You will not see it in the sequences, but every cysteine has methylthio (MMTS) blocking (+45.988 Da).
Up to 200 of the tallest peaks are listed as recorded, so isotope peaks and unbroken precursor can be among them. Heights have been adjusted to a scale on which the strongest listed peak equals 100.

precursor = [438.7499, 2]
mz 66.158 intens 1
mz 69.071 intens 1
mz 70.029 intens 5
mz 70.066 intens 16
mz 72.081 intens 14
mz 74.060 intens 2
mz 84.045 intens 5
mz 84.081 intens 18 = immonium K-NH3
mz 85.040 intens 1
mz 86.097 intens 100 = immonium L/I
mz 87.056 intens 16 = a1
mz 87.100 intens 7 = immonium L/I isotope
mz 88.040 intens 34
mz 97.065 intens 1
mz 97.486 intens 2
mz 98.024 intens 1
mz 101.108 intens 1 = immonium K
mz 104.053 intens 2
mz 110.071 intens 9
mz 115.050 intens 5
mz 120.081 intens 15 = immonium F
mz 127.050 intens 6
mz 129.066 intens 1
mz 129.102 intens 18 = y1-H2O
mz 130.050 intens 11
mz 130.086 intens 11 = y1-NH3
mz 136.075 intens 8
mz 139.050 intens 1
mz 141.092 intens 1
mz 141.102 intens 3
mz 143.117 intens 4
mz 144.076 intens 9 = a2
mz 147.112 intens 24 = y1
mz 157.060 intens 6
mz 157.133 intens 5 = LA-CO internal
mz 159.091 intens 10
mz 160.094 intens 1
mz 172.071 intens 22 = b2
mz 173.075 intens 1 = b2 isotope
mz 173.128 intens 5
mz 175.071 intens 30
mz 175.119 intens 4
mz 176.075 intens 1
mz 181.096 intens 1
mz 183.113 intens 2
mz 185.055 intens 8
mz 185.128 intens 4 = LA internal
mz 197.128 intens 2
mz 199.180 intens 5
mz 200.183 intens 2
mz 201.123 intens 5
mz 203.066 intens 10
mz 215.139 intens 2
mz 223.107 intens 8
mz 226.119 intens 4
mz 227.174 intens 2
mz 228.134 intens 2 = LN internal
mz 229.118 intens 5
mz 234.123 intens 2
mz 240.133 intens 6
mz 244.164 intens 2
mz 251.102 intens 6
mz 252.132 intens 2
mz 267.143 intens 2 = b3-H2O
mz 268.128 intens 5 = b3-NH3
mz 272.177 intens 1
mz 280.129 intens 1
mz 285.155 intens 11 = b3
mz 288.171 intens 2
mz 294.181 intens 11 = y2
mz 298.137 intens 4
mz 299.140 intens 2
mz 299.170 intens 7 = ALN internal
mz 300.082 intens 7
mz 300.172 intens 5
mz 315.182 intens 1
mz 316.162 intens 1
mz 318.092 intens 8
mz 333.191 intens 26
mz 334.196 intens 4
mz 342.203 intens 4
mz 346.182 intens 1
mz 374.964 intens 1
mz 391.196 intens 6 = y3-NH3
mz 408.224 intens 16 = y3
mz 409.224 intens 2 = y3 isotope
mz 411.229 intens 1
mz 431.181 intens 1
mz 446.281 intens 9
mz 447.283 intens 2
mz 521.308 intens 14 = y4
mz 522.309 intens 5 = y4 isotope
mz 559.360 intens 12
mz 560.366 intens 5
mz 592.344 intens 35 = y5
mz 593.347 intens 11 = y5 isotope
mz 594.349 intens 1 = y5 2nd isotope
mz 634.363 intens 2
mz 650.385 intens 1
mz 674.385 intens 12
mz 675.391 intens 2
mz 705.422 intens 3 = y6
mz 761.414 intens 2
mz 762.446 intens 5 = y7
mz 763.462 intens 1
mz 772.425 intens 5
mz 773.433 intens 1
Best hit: NGLALNFK
Match confidence: confident
Theoretical neutral mass: 875.4865 Da
Bond coverage: 7 of 7
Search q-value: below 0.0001
Stretches of unproven order: none
Probable co-eluting peptide: DSDLLWK (2+, m/z 438.73): 203.066 b2, 318.092 b3, 333.191 y2, 559.360 y4, 674.385 y5, 761.414 y6

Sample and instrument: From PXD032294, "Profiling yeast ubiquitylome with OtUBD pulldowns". The biological material was derived from Saccharomyces cerevisiae. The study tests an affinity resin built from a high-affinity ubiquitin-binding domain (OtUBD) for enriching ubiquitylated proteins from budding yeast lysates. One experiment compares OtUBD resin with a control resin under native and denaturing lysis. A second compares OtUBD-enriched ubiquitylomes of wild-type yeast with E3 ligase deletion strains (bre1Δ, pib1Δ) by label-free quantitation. Sample conditions: material: whole cell lysate, affinity pulldown eluate; medium: YPD; time: mid-exponential phase. Proteins were digested with trypsin. The peptides were measured on Q Exactive.